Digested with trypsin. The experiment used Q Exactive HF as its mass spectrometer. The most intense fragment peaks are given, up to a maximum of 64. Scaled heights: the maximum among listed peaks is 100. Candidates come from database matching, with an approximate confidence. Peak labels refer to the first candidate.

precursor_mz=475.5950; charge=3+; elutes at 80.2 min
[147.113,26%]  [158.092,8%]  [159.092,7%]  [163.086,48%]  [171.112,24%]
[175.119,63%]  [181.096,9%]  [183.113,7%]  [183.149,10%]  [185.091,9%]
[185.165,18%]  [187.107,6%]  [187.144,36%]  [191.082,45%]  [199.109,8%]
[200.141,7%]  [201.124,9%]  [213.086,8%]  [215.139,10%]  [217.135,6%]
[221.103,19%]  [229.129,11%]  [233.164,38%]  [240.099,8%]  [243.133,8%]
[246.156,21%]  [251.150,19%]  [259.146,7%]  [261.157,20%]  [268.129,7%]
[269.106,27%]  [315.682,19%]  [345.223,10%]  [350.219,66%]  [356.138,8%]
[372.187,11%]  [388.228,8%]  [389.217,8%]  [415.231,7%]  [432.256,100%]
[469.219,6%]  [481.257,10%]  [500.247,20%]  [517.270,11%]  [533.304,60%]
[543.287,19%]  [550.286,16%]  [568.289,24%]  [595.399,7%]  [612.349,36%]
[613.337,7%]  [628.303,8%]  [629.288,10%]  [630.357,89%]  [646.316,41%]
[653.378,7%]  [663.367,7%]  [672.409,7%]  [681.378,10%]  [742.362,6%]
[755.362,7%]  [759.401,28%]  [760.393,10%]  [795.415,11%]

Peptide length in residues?
The peptide is 13 residues long.

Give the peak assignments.
y1 +R at 175.119, y2 +A at 246.156, y3 +V at 345.223, y4 +S at 432.256, y5 +T at 533.304, y6 +P at 630.357, y6 2+ at 315.682, b3 +VLH at 350.219, b4 +M at 481.257, b5 +S at 568.289, b6 +L at 681.378, b7 +N at 795.415, y1-NH3 at 158.092, y2-NH3 at 229.129, y4-NH3 at 415.231, y6-H2O at 612.349, y6-NH3 at 613.337, b5-H2O at 550.286, b6-H2O at 663.367, a2 at 185.165, a6 at 653.378, int VA at 171.112, int PT-H2O at 181.096, int SL-H2O at 183.113, int SV at 187.107, int PT at 199.109, int SL at 201.124, int LH at 251.150, int HM at 269.106, int HMS at 356.138, int LHMS at 469.219

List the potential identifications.
- VLHMSLNPTSVAR, probability 99%